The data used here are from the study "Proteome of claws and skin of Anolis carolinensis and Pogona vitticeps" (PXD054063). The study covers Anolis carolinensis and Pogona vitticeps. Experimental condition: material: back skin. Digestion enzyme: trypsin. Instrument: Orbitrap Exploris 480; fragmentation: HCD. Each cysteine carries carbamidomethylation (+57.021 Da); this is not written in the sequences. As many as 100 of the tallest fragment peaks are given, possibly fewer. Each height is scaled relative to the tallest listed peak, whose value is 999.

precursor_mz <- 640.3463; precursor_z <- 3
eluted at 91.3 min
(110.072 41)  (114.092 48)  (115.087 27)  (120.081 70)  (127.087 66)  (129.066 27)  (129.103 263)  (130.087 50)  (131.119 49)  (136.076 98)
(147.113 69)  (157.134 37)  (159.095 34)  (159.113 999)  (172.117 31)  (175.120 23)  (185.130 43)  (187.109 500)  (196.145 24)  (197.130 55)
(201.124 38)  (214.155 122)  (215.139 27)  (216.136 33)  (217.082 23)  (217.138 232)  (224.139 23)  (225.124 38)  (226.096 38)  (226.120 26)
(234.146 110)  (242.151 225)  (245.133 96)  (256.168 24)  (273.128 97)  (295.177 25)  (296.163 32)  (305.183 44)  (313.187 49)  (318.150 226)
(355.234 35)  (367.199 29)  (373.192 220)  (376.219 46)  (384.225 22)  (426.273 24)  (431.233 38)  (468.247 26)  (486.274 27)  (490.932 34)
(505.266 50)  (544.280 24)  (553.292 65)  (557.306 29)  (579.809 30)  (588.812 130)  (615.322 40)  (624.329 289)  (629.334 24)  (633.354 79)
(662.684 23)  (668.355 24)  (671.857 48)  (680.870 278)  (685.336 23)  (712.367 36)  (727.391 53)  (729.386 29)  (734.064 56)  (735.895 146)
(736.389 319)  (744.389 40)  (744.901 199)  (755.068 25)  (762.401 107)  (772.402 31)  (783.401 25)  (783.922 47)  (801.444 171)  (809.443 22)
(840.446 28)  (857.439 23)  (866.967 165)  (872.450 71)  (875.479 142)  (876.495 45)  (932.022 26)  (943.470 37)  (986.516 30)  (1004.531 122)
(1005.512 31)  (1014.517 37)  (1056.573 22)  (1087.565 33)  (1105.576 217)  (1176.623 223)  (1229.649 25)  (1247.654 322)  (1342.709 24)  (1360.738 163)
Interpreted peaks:
* 147.113 = y1 +K
* 234.146 = y2 +S
* 305.183 = y3 +A
* 376.219 = y4 +A
* 505.266 = y5 +E
* 633.354 = y6 +K
* 762.401 = y7 +E
* 875.479 = y8 +L
* 1004.531 = y9 +E
* 1105.576 = y10 +T
* 553.292 = y10²⁺
* 1176.623 = y11 +A
* 588.812 = y11²⁺
* 1247.654 = y12 +A
* 624.329 = y12²⁺
* 1360.738 = y13 +I
* 680.870 = y13²⁺
* 744.901 = y14²⁺ +Q
* 801.444 = y15²⁺ +L
* 866.967 = y16²⁺ +M
* 187.109 = b2 +SV
* 318.150 = b3 +M
* 431.233 = b4 +L
* 772.402 = b14²⁺
* 129.103 = y1-H2O
* 130.087 = y1-NH3
* 216.136 = y2-H2O
* 744.389 = y7-H2O
* 373.192 = y7-NH3²⁺
* 986.516 = y9-H2O
* 1087.565 = y10-H2O
* 544.280 = y10-H2O²⁺
* 579.809 = y11-H2O²⁺
* 1229.649 = y12-H2O
* 615.322 = y12-H2O²⁺
* 1342.709 = y13-H2O
* 671.857 = y13-H2O²⁺
* 735.895 = y14-H2O²⁺
* 736.389 = y14-NH3²⁺
* 159.113 = a2
* 157.134 = internal IA-CO
* 185.130 = internal IA
* 214.155 = internal LQ-CO
* 217.138 = internal ML-CO
* 242.151 = internal LQ
* 245.133 = internal ML
* 256.168 = internal IAA
* 313.187 = internal QIA
* 355.234 = internal LQI
* 384.225 = internal QIAA
* 426.273 = internal LQIA
* 486.274 = internal MLQI
Proposed peptide: SVMLQIAATELEKEAASK
ID confidence: very strong, 99%
Elemental formula: C82H143N21O29S | Theoretical neutral mass: 1918.0081 Da | Precursor mass error: +4.7 ppm | Species: Pogona vitticeps | Precursor neutral mass: 1918.017 Da | Stretches of unproven order: S1-V2